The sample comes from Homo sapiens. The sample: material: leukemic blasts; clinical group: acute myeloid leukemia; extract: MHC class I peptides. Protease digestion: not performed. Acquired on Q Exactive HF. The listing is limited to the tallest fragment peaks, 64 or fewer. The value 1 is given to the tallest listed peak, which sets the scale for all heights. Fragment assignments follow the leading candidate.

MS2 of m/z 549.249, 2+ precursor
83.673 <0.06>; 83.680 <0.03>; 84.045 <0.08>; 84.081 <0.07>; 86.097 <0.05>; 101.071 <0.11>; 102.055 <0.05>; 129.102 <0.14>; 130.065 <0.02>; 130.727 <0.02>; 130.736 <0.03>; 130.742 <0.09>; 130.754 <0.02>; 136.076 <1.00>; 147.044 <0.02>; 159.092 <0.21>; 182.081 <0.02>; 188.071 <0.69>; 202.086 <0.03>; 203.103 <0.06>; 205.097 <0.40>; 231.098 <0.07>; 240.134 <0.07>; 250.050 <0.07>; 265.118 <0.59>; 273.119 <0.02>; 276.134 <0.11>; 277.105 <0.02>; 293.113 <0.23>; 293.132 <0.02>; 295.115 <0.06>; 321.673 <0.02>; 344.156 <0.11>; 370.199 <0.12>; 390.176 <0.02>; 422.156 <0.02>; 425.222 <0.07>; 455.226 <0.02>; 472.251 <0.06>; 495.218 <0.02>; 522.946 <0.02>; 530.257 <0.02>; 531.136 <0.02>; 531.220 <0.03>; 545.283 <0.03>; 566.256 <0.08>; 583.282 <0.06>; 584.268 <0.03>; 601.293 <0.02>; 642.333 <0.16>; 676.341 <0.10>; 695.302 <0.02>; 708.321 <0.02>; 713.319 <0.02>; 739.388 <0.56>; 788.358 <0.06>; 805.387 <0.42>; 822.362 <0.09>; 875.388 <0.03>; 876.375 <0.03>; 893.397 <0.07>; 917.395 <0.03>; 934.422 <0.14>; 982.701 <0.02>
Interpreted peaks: y1 +W at 205.097 | y2 +A at 276.134 | y3 +N at 390.176 | y6 +KTG at 676.341 | y7 +E at 805.387 | y8 +E at 934.422 | b2 +YE at 293.113 | b3 +E at 422.156 | b6 +KTG at 708.321 | b7 +N at 822.362 | b8 +A at 893.397 | y5-NH3 at 531.220 | y7-NH3 at 788.358 | y8-NH3 at 917.395 | b8-H2O at 875.388 | b8-NH3 at 876.375 | a2 at 265.118 | internal-TGN at 273.119 | internal-TGNA at 344.156 | immonium E-H2O at 84.045 | immonium K-NH3 at 84.081 | immonium E at 102.055 | immonium Y at 136.076 | immonium W at 159.092
Proposed sequence: YEEKTGNAW
Assignment confidence: confident
Calculated monoisotopic mass: 1096.4825 Da
Intensity explained: 56%
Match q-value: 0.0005
Source protein: Poly [ADP-ribose] polymerase 1 (PARP1, P09874)
Protein's organism: Homo sapiens
Neutral mass: 1096.483 Da
Residues whose order the peaks leave open: K4-G6